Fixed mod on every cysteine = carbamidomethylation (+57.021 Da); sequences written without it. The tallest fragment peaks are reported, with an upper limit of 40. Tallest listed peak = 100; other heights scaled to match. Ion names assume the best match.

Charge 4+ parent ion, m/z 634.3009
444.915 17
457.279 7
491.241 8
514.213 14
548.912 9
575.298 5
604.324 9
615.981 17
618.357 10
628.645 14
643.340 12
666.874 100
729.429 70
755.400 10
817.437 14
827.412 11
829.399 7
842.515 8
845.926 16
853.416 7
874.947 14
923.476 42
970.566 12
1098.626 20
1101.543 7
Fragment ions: 444.92 is y11 3+; 514.21 is internal PDVSD; 604.32 is internal PHQQI; 615.98 is y16 3+; 618.36 is y10 2+; 666.87 is y11 2+; 729.43 is y6; 817.44 is y14 2+; 842.52 is y7; 874.95 is y15 2+; 923.48 is y16 2+; 970.57 is y8; 1098.63 is y9
Match: ADDGTDNPDVSDPHQQIPSEIKR
Assignment confidence: 90%
Modified residues: none | Calculated monoisotopic mass: 2533.1681 Da | Cleavages seen: 9 of 22 | Protein: DNA replication licensing factor MCM7 (MCM7, P43299) | Species: Arabidopsis thaliana | Observed mass: 2533.174 Da | Residues whose order the peaks leave open: A1-N7, V10-D12, P18-R23

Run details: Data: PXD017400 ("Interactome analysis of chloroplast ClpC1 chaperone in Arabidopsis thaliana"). The sample material stems from Arabidopsis thaliana. The sample: material: rosette leaf, StrepTactin affinity eluate. Digestion: trypsin. Acquisition was done on Q Exactive.